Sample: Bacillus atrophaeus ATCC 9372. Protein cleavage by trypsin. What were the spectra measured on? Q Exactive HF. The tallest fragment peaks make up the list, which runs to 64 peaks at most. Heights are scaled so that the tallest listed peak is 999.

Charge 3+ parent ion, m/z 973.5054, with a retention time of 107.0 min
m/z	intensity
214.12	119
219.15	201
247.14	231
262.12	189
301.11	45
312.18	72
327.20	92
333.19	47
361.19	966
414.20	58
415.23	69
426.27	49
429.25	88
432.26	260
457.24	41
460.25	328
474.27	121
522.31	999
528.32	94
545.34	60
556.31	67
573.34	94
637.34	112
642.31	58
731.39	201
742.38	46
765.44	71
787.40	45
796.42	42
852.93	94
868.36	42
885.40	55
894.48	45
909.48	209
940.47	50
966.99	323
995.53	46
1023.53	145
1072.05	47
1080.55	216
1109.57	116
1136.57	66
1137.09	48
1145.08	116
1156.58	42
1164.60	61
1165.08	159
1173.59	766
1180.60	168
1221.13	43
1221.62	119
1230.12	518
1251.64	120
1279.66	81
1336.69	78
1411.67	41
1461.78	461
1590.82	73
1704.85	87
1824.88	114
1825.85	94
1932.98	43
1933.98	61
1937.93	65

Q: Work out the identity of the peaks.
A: y4 (522.31), b3 (361.19), y21^2 (1173.59), y22^2 (1230.12), y13 (1461.78), b4 (460.25), y17^2 (966.99), a4 (432.26), b2 (247.14), y19^2 (1080.55), y16^2 (909.48), y13^2 (731.39), a2 (219.15), internal-FN (262.12), y10 (1180.60), y21-17^2 (1165.08), y18^2 (1023.53), internal-FNVL (474.27), y11 (1251.64), internal-NV (214.12), y22-17^2 (1221.62), y9 (1109.57), y20^2 (1145.08), y5 (637.34), b5 (573.34), y15^2 (852.93), internal-NVL (327.20), y15 (1704.85), y23^2 (1279.66), y24^2 (1336.69), y14 (1590.82), y2 (312.18), y6 (765.44), b5-17 (556.31), y20-17^2 (1136.57), y17 iso1 (1933.98), a5 (545.34), internal-LGEN (414.20), a3 (333.19), y19-17^2 (1072.05), y8 (995.53), b7-17 (742.38), internal-GEN (301.11), y7 (894.48), y14-17^2 (787.40), y17 (1932.98), y22-18^2 (1221.13)

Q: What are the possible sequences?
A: VFNVLGENIDLNEPLAANTEKDPIHR
Reliability: 0.99
Alternative assignments: none